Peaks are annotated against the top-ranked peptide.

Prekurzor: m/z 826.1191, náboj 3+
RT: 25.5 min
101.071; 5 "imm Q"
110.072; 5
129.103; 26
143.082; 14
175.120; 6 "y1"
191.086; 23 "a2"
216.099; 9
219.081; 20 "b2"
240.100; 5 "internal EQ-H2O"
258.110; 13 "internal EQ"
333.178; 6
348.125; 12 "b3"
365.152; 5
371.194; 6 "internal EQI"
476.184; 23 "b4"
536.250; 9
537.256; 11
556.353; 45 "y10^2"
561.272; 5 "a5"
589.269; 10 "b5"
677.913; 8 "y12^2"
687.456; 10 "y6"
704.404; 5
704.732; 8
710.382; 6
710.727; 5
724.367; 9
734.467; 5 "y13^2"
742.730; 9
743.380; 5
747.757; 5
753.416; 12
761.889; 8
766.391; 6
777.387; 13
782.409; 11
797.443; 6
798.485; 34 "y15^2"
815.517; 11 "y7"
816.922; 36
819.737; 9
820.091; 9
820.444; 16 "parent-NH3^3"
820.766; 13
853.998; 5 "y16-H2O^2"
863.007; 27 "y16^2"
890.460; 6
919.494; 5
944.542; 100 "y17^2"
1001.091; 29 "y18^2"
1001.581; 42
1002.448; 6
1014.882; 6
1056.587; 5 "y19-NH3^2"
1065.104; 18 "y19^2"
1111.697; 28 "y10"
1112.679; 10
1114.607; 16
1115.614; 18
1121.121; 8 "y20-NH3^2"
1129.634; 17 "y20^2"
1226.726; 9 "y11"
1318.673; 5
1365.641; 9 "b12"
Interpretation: SMEQIYEGAIKDPAKQGTKLLR, high
Modified residues: none
Formula: C108H182N30O34S
Theoretical neutral mass: 2475.3155 Da
Matched intensity: 58%
Cleavages seen: 13 of 21
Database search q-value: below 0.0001
Protein: CO-methylating acetyl-CoA synthase (DEACI_1304, A0A8S0WGF2)
Residues: 2-23
Precursor neutral mass: 2475.335 Da
Order not shown by the fragments: S1-M2, G8-A9, P13-K15, G17-L21

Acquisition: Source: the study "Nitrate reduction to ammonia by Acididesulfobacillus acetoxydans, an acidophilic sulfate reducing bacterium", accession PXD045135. This one is from Acididesulfobacillus acetoxydans. Sample details: strain: DSM 29876; material: cells; medium: anoxic basal medium with glycerol and yeast extract; time: mid-exponential phase; treatment: sulfate as electron acceptor (20 mM sulfate). Protease: trypsin. Acquisition details: instrument Orbitrap Exploris 480, fragmentation HCD.